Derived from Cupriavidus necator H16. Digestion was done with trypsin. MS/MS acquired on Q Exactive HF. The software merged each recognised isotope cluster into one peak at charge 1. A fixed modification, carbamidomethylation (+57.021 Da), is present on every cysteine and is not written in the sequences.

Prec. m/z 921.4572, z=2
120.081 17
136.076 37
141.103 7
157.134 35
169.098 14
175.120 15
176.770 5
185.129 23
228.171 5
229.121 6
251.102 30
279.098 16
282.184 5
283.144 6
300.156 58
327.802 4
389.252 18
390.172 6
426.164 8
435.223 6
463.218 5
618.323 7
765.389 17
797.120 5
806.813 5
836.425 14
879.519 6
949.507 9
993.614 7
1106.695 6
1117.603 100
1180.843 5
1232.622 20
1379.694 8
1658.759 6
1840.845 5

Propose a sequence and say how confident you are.
1. ALDYFDPALAFGGDLTR (very strong)

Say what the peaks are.
120.081 (F immonium); 136.076 (Y immonium); 141.103 (int(PA-CO)); 157.134 (a2); 169.098 (int(PA)); 175.120 (y1); 185.129 (b2); 251.102 (int(DY-CO)); 279.098 (int(DY)); 300.156 (b3); 389.252 (y3); 426.164 (int(DYF)); 435.223 (a4); 463.218 (b4); 618.323 (y6); 765.389 (y7); 836.425 (y8); 949.507 (y9); 1117.603 (y11); 1232.622 (y12); 1379.694 (y13)

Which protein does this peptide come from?
Homoserine O-succinyltransferase (metXS, Q0KF58), residues 300 to 316.